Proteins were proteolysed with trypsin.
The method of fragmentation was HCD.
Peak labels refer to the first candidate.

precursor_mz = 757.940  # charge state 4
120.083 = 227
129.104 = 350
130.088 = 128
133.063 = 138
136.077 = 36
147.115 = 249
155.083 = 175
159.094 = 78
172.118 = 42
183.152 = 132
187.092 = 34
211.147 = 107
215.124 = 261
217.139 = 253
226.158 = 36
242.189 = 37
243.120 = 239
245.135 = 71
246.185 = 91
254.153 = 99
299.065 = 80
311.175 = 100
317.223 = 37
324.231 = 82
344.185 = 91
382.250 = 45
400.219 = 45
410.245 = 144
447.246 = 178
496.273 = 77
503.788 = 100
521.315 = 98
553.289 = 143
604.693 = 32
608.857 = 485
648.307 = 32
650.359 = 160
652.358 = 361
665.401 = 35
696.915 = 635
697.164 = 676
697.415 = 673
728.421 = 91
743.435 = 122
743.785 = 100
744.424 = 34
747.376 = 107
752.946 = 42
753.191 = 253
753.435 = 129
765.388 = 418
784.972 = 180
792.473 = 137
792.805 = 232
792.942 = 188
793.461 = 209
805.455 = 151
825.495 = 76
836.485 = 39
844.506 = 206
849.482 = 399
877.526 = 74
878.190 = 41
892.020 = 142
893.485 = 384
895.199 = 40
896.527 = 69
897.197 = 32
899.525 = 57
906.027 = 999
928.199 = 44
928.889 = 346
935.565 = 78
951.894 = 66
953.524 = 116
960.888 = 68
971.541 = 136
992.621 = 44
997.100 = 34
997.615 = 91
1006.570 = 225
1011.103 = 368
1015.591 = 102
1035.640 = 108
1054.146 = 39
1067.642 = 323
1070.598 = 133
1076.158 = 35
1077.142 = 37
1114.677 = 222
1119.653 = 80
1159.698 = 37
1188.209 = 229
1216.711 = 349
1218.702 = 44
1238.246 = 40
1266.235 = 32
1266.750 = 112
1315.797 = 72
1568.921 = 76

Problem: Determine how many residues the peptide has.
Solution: A total of 29 residues.

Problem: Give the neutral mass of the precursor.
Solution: It comes to 3027.731 Da, via (m/z − 1.00728) × 4.

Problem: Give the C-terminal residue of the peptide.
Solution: The residue is lysine (K).

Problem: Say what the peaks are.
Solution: y1 +K at 147.115; y2 +V at 246.185; y3 +A at 317.223; y5 +GF at 521.315; y6 +E at 650.359; y7 +D at 765.388; y8 +K at 893.485; y8²⁺ at 447.246; y9 +L at 1006.570; y9²⁺ at 503.788; y10 +L at 1119.653; y11 +P at 1216.711; y11²⁺ at 608.857; y12²⁺ +I at 665.401; y17²⁺ at 935.565; y19²⁺ +SL at 1035.640; y21²⁺ +GT at 1114.677; y22²⁺ +F at 1188.209; y22³⁺ at 792.473; y23³⁺ +V at 825.495; y24³⁺ +G at 844.506; y25³⁺ +V at 877.526; y26³⁺ +G at 896.527; y27³⁺ +P at 928.889; y27⁴⁺ at 696.915; b2 +ML at 245.135; y1-H2O at 129.104; y1-NH3 at 130.088; y7-H2O at 747.376; y20-H2O²⁺ at 1077.142; a2 at 217.139; internal PGV at 254.153; internal PGVG at 311.175; internal IIP at 324.231; internal PGVGV at 410.245; Imm-F at 120.083; y27⁴⁺ iso1 at 697.164; y27⁴⁺ iso2 at 697.415; y22³⁺ iso1 at 792.805

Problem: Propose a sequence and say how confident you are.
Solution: MLPGVGVFGTSLTARVIIPLLKDEGFAVK
Chance of being right: 90%